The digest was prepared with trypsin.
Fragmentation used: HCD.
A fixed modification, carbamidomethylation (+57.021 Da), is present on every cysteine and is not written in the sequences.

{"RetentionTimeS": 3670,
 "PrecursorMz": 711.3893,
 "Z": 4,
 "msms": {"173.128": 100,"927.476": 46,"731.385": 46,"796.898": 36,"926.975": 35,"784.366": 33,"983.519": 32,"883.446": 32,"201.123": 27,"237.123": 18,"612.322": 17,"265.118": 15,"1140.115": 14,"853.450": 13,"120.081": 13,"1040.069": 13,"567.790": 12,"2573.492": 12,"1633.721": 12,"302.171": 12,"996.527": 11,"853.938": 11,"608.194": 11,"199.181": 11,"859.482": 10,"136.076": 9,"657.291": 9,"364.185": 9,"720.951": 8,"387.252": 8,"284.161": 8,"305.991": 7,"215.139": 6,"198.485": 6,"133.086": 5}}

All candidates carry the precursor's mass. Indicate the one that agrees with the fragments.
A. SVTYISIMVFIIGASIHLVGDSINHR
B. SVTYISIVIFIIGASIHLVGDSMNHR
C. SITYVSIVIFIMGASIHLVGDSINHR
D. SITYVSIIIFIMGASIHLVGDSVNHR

The peptide is SITYVSIIIFIMGASIHLVGDSVNHR (D). For the b and y ions, the match counts are 2 for A, 2 for B, 4 for C and 14 for D.

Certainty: 99%
Peak labels: 612.32 y5; 364.19 y6++; 784.37 y7; 883.45 y8; 996.53 y9; 731.39 y14++; 796.90 y15++; 853.45 y16++; 926.98 y17++; 983.52 y18++; 1040.07 y19++; 1140.12 y21++; 201.12 b2; 302.17 b3; 284.16 b3-H2O; 859.48 b8-H2O; 173.13 a2; 215.14 internal-IT; 237.12 internal-TY-CO; 265.12 internal-TY; 120.08 F immonium; 136.08 Y immonium; 927.48 y17++ M+1